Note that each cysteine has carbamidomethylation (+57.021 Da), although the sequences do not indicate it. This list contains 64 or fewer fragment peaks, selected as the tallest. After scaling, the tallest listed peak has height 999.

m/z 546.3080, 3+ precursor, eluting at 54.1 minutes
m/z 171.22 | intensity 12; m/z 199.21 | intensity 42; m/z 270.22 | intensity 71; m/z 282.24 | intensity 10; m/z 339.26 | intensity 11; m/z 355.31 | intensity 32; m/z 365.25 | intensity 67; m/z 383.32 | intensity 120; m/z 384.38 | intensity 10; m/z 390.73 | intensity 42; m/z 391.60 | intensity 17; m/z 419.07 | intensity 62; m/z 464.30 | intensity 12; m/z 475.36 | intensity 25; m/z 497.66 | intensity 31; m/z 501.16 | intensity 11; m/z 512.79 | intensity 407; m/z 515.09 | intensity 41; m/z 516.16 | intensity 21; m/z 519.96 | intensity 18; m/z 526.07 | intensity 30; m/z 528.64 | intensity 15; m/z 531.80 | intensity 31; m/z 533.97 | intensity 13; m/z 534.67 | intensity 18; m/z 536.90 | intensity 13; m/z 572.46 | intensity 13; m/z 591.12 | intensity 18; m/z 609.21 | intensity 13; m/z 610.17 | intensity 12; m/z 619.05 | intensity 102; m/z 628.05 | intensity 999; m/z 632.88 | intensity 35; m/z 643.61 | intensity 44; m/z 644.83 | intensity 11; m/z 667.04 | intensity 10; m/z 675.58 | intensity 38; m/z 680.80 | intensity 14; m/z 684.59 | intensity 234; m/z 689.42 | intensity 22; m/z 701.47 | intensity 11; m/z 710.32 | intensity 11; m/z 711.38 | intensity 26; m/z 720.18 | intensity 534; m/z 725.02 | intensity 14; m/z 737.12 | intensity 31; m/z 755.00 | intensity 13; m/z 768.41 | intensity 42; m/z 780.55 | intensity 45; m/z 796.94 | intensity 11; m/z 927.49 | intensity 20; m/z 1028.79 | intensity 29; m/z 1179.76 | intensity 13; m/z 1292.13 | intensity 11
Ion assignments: b2 199.21 | b3 270.22 | b4-H2O 365.25 | b4 383.32 | b4 iso1 384.38 | y7^2 390.73 | y11^3 419.07 | y14^3 512.79 | y9^2 515.09 | y11-H2O^2 619.05 | y11^2 628.05 | b12^2 632.88 | y6 643.61 | y12-H2O^2 675.58 | y12^2 684.59 | b13^2 689.42 | y13^2 720.18 | b14-H2O^2 737.12 | y14^2 768.41 | y7 780.55 | y8 927.49 | y9 1028.79
Leading candidate: TPALPETFHAAQLLK
ID confidence: firm, 99%
Monoisotopic mass: 1635.8984 Da
Precursor mass error: +2.3 ppm

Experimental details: The sample was prepared from Oncorhynchus mykiss. Recorded for this sample: material: egg; extract: 1% SDS lysate, in-gel trypsin digest. The proteins underwent trypsin digestion. The instrument in this experiment was LTQ Orbitrap Elite; ions were fragmented by CID. Fragment m/z values are accurate only to about 0.5.